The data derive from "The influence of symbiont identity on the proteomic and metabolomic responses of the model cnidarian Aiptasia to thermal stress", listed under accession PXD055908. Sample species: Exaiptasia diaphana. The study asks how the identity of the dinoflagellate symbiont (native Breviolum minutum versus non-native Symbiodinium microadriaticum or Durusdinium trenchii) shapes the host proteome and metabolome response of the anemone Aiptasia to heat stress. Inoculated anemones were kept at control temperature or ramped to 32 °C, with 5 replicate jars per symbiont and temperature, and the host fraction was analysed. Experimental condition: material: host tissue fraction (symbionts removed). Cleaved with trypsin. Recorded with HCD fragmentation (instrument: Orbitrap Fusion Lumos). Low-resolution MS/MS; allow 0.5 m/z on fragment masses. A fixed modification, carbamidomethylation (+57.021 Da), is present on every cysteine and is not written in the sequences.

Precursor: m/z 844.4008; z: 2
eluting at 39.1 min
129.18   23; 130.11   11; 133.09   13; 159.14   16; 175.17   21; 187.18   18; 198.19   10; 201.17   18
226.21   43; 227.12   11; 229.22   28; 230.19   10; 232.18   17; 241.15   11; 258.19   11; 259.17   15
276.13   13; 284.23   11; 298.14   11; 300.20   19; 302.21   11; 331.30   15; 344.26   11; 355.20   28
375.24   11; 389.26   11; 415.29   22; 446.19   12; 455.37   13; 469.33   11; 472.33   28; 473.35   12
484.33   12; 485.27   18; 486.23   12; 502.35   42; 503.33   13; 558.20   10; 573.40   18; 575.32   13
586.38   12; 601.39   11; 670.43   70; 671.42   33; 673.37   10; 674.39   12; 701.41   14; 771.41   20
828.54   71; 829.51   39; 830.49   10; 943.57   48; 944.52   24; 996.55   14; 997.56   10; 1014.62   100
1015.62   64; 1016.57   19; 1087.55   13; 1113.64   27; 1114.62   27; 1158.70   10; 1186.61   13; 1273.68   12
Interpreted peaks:
  159.14 a2
  175.17 y1
  187.18 b2
  300.20 b3
  375.24 y3
  415.29 b4
  472.33 y4
  473.35 y4 iso1
  573.40 y5
  575.32 b5
  670.43 y6
  671.42 y6 iso1
  674.39 b6
  771.41 y7
  828.54 y8
  829.51 y8 iso1
  943.57 y9
  944.52 y9 iso1
  996.55 y10-H2O
  1014.62 y10
  1015.62 y10 iso1
  1087.55 a11
  1113.64 y11
  1273.68 y12
Top candidate: ADLDCVADGTPTPTVR [0.99]
Modified residues: only the fixed ones
Calculated mass: 1686.7883 Da
Mass error: -0.7 ppm
Precursor neutral mass: 1686.787 Da